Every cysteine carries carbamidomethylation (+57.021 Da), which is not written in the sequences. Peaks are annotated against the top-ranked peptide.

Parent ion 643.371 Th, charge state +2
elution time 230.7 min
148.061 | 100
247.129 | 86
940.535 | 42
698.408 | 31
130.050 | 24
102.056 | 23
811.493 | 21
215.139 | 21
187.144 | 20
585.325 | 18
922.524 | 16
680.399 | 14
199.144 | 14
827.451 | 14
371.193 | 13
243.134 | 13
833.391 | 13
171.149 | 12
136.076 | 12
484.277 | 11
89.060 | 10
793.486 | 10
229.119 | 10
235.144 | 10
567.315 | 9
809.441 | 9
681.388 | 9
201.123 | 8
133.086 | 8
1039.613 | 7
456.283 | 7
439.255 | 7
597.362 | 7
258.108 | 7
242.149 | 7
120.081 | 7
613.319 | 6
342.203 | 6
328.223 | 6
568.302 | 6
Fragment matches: y1+ +E (148.061) | y2+ +V (247.129) | b2+ +TL (215.139) | b3+ +I (328.223) | b4+ +Q (456.283) | b5+ +E (585.325) | b6+ +L (698.408) | b7+ +L (811.493) | b8+ +E (940.535) | b9+ +V (1039.613) | y1-H2O+ (130.050) | y2-H2O+ (229.119) | b4-NH3+ (439.255) | b5-H2O+ (567.315) | b5-NH3+ (568.302) | b6-H2O+ (680.399) | b6-NH3+ (681.388) | b7-H2O+ (793.486) | b8-H2O+ (922.524) | a2+ (187.144) | int. VV-CO (171.149) | int. VV (199.144) | int. IQ (242.149) | int. EL (243.134) | int. QE (258.108) | int. LEV (342.203) | int. IQE (371.193) | int. LIQE (484.277) | Imm-E (102.056)
Proposed peptide: TLIQELLEVVE
Reliability: 50%
Other contenders: TLIQEILEVVE - 50%
Leucine and isoleucine cannot be told apart here.
Measured neutral mass: 1284.727 Da

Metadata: Proteolysis: trypsin. Mass spectrometer: Q Exactive. Fragmentation method: HCD.